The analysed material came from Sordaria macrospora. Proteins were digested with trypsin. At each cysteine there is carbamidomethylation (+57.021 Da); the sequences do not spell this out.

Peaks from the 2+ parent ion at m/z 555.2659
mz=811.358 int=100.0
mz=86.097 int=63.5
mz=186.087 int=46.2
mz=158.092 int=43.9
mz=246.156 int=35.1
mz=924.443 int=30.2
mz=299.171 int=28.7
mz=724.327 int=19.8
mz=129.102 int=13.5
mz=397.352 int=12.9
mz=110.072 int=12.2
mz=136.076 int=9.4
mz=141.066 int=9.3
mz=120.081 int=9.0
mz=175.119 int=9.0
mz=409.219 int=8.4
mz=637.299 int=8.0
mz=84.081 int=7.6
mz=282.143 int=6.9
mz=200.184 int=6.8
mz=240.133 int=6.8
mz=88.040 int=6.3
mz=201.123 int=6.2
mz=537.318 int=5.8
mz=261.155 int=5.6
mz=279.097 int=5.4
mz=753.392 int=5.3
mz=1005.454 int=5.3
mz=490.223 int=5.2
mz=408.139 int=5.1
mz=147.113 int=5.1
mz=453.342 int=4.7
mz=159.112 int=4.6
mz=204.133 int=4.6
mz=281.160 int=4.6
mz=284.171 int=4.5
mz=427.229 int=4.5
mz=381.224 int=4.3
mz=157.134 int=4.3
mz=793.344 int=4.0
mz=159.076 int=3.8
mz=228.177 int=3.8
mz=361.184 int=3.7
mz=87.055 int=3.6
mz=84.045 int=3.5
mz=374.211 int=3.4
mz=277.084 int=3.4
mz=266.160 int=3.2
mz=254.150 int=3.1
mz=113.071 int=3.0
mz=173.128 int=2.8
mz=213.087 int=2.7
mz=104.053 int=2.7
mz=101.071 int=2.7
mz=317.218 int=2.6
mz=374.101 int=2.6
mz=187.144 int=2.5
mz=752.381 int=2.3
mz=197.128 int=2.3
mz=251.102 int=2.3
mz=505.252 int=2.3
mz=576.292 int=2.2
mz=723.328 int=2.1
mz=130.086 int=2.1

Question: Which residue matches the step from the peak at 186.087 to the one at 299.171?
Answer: gap=113.084; residue=leucine or isoleucine (L/I); residue mass=113.084

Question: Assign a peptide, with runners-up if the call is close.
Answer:
1. NAISSFEDAR	high, 99%

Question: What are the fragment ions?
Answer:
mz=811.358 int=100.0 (y7)
mz=86.097 int=63.5 (immonium L/I)
mz=186.087 int=46.2 (b2)
mz=158.092 int=43.9 (a2)
mz=246.156 int=35.1 (y2)
mz=924.443 int=30.2 (y8)
mz=299.171 int=28.7 (b3)
mz=724.327 int=19.8 (y6)
mz=129.102 int=13.5 (?)
mz=397.352 int=12.9 (?)
mz=110.072 int=12.2 (?)
mz=136.076 int=9.4 (?)
mz=141.066 int=9.3 (?)
mz=120.081 int=9.0 (immonium F)
mz=175.119 int=9.0 (y1)
mz=409.219 int=8.4 (?)
mz=637.299 int=8.0 (y5)
mz=84.081 int=7.6 (?)
mz=282.143 int=6.9 (b3-17)
mz=200.184 int=6.8 (?)
mz=240.133 int=6.8 (?)
mz=88.040 int=6.3 (immonium D)
mz=201.123 int=6.2 (internal-IS)
mz=537.318 int=5.8 (?)
mz=261.155 int=5.6 (?)
mz=279.097 int=5.4 (?)
mz=753.392 int=5.3 (?)
mz=1005.454 int=5.3 (?)
mz=490.223 int=5.2 (y4)
mz=408.139 int=5.1 (?)
mz=147.113 int=5.1 (?)
mz=453.342 int=4.7 (?)
mz=159.112 int=4.6 (?)
mz=204.133 int=4.6 (?)
mz=281.160 int=4.6 (b3-18)
mz=284.171 int=4.5 (?)
mz=427.229 int=4.5 (?)
mz=381.224 int=4.3 (?)
mz=157.134 int=4.3 (?)
mz=793.344 int=4.0 (y7-18)
mz=159.076 int=3.8 (?)
mz=228.177 int=3.8 (?)
mz=361.184 int=3.7 (y3)
mz=87.055 int=3.6 (a1)
mz=84.045 int=3.5 (immonium E-18)
mz=374.211 int=3.4 (?)
mz=277.084 int=3.4 (?)
mz=266.160 int=3.2 (?)
mz=254.150 int=3.1 (?)
mz=113.071 int=3.0 (?)
mz=173.128 int=2.8 (internal-IS-28)
mz=213.087 int=2.7 (?)
mz=104.053 int=2.7 (?)
mz=101.071 int=2.7 (?)
mz=317.218 int=2.6 (?)
mz=374.101 int=2.6 (?)
mz=187.144 int=2.5 (?)
mz=752.381 int=2.3 (?)
mz=197.128 int=2.3 (?)
mz=251.102 int=2.3 (?)
mz=505.252 int=2.3 (?)
mz=576.292 int=2.2 (?)
mz=723.328 int=2.1 (?)
mz=130.086 int=2.1 (?)

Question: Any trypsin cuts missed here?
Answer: No.

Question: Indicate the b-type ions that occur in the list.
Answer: b2 and b3.